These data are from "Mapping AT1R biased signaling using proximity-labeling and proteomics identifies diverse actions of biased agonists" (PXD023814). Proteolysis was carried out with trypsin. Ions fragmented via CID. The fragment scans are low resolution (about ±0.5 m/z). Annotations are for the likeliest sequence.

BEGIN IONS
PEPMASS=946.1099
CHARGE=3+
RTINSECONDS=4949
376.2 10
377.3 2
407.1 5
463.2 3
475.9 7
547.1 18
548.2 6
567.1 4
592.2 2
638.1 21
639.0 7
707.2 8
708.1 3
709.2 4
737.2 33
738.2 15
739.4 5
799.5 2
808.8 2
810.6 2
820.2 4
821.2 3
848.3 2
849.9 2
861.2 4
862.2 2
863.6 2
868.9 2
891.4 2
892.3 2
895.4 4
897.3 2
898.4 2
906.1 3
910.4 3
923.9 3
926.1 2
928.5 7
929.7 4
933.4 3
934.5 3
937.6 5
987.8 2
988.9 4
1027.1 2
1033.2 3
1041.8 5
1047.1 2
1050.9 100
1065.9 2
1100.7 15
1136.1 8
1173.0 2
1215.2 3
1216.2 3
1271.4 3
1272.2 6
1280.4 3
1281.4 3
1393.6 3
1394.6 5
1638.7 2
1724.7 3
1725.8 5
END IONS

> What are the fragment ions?
376.2 (y1 +K[TMT6plex]) | 463.2 (y2 +S) | 592.2 (y3 +E) | 707.2 (y4 +D) | 820.2 (y5 +L) | 933.4 (y6 +L) | 799.5 (y11^2+) | 937.6 (y13^2+ +EF) | 1050.9 (y15^2+ +PE) | 407.1 (b3 +[Acetyl]-GC[Carbamidomethyl]F) | 567.1 (b4 +C[Carbamidomethyl]) | 638.1 (b5 +A) | 737.2 (b6 +V) | 547.1 (b9^2+ +PEE) | 377.3 (y1 13C) | 639.0 (b5 13C) | 708.1 (y4 13C) | 738.2 (b6 13C) | 821.2 (y5 13C)

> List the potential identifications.
[Acetyl]-GC[Carbamidomethyl]FC[Carbamidomethyl]AVPEEFYC[Carbamidomethyl]EVLLLDESK[TMT6plex]
Conf.: 99%
Also possible: -

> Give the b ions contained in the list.
b3, b4, b5, b6 and b9.

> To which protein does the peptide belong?
Band 4.1-like protein 4A (EPB41L4A, Q9HCS5), residues 2 to 22.

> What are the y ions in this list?
y1, y2, y3, y4, y5, y6, y11, y13 and y15.